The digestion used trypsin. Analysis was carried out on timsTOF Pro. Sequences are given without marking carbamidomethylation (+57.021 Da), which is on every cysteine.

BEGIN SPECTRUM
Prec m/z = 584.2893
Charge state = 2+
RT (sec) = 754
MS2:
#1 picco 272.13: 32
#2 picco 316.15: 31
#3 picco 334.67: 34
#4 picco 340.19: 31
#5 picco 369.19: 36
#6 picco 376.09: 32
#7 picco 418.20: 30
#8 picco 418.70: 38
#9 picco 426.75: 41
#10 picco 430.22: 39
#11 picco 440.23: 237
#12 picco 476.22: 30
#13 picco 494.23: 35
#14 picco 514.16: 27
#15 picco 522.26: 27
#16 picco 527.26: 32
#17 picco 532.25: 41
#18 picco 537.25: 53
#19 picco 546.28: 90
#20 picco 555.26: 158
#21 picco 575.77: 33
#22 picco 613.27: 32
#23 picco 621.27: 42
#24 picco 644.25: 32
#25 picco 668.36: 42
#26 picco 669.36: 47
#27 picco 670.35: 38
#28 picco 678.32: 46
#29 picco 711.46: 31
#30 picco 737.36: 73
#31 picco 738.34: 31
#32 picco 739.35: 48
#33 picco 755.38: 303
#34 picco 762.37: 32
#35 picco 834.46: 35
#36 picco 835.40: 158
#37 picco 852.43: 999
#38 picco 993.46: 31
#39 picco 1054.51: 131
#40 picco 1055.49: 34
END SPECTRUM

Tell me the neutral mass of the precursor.
With 1.00728 as the proton mass, (m/z − 1.00728) × 2 = 1166.564 Da.

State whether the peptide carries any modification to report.
No, none to report.

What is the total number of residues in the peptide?
A total of 10 residues.

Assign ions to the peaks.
[(440.23, "y3"), (555.26, "y4"), (334.67, "y5(2+)"), (755.38, "y6"), (852.43, "y7"), (316.15, "b3"), (993.46, "b9"), (537.25, "y4-H2O"), (737.36, "y6-H2O"), (738.34, "y6-NH3"), (369.19, "y6-H2O(2+)"), (835.40, "y7-NH3"), (418.20, "y7-NH3(2+)"), (575.77, "precursor-NH3(2+)")]

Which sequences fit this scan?
LSDPSLDHQR (confidence 99%)

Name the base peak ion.
m/z 852.43, ion y7, the last 7 residues (PSLDHQR), charge 1+.